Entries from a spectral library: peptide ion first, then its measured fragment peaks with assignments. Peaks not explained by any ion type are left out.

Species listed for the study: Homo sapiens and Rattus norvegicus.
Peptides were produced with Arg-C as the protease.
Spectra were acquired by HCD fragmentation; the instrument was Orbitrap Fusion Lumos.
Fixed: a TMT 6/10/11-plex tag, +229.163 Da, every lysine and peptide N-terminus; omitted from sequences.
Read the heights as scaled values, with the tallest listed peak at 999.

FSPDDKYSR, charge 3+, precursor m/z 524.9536
112.086, 84 Imm-R-NH3
120.080, 190 Imm-F
136.075, 190 Imm-Y
158.091, 148 y1-NH3
175.118, 361 y1
230.170, 999 tag ion
245.126, 74 y2-NH3
262.154, 60 y2
349.244, 116 a1
377.239, 221 b1
391.741, 471 y4^2+
449.256, 490 y5^2+
464.268, 295 b2
518.954, 76 precursor-H2O^3+
521.334, 67 KY internal
555.293, 85 y7^2+
574.821, 207 b6^2+
598.817, 139 y8^2+
676.356, 383 b4
791.387, 378 b5
Reliability: 0.99

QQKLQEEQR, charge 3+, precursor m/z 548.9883
158.091, 214 y1-NH3
175.117, 808 y1
230.170, 649 tag ion
303.177, 999 y2
358.231, 193 b1
422.280, 337 b3^2+
432.215, 256 y3
478.826, 195 b4^2+
486.290, 294 b2
607.365, 468 b6^2+
671.892, 790 b7^2+
Reliability: 0.99